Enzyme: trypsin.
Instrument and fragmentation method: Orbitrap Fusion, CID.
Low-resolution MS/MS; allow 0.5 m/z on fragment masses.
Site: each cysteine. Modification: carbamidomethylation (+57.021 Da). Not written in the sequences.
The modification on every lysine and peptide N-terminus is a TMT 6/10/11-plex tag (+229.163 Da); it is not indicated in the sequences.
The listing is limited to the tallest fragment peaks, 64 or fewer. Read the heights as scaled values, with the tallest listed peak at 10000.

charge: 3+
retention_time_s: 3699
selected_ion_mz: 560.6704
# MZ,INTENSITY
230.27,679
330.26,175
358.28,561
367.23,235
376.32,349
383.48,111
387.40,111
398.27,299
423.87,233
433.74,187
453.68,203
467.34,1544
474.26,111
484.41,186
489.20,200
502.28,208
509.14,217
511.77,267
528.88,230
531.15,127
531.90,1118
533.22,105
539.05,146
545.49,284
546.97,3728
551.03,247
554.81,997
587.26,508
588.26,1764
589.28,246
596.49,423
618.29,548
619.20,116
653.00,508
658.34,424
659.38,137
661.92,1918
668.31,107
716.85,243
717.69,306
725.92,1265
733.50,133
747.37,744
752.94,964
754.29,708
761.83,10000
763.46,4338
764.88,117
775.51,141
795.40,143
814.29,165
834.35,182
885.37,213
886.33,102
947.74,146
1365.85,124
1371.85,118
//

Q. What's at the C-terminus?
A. K (lysine).

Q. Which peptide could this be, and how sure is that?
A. QMEESIKK
P(correct): 99%

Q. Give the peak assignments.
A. 376.32: y1 | 367.23: y2 2+ | 423.87: y3 2+ | 467.34: y4 2+ | 531.90: y5 2+ | 596.49: y6 2+ | 398.27: y6 3+ | 661.92: y7 2+ | 489.20: b2 | 618.29: b3 | 747.37: b4 | 588.26: y6-NH3 2+ | 554.81: precursor-H2O 3+ | 619.20: b3 M+1

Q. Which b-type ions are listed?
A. b2, b3 and b4.

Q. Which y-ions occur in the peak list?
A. y1, y2, y3, y4, y5, y6 and y7.

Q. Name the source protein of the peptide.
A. L-type lectin-like domain-containing protein (PAPYR_3401, A0ABQ8URN2), residues 459 to 466.

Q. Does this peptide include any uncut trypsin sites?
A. Missed cleavages: 1; C-terminal to K7.